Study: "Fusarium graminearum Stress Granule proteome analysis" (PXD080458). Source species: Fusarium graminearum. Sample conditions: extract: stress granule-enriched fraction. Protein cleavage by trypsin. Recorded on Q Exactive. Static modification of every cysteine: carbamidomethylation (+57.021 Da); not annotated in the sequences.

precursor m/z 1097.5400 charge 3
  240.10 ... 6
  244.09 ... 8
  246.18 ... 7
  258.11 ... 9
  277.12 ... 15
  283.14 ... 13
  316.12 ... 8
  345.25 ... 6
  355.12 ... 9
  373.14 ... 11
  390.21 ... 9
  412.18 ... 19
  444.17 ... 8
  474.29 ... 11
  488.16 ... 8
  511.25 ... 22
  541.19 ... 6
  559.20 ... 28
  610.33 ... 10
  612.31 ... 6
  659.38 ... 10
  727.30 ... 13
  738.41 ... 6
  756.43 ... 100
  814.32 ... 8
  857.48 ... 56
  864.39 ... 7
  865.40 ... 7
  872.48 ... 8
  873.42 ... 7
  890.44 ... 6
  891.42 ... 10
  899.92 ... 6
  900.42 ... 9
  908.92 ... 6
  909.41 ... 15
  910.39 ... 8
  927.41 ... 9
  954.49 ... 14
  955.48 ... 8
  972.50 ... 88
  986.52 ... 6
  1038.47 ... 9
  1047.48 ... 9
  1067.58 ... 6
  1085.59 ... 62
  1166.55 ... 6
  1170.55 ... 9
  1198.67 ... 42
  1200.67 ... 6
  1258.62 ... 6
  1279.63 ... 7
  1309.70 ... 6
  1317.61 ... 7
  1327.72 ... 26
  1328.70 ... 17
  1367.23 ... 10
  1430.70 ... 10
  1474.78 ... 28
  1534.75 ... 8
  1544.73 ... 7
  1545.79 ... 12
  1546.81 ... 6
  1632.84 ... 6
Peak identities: 246.18 = y2 +VK, 345.25 = y3 +V, 474.29 = y4 +E, 659.38 = y6 +GQ, 756.43 = y7 +P, 857.48 = y8 +T, 972.50 = y9 +D, 1085.59 = y10 +I, 1198.67 = y11 +L, 1327.72 = y12 +E, 1474.78 = y13 +F, 316.12 = b3 +ADE, 444.17 = b4 +Q, 559.20 = b5 +D, 727.30 = b7 +PA, 814.32 = b8 +S, 927.41 = b9 +I, 1317.61 = b12 +KDF, 1544.73 = b14 +LN, 908.92 = b17^2 +NSA, 738.41 = y7-H2O, 954.49 = y9-H2O, 955.48 = y9-NH3, 1067.58 = y10-H2O, 1309.70 = y12-H2O, 541.19 = b5-H2O, 1038.47 = b10-NH3, 864.39 = b16-H2O^2, 899.92 = b17-H2O^2, 900.42 = b17-NH3^2, 240.10 = internal EQ-H2O, 244.09 = internal QD, 258.11 = internal EQ, 277.12 = internal FE, 283.14 = internal PGQ, 355.12 = internal DEQ-H2O, 373.14 = internal DEQ, 390.21 = internal FEL, 412.18 = internal QDPA, 488.16 = internal DEQD, 511.25 = internal PGQEV
Likeliest peptide: ADEQDPASIKDFLNNSAFELIDTPGQEVVK
Certainty: near certain, 99%
Elemental formula: C144H224N36O52
Calculated mass: 3289.5990 Da
Intensity explained: 79%
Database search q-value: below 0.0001
From protein: Mitochondrial acidic protein MAM33 (FUG_LOCUS244940, A0A2H3FM51)
Location: 77-106
Order not shown by the fragments: A1-E3, P6-A7, K10-F12, L13-N14, N15-A17, G25-Q26, V29-K30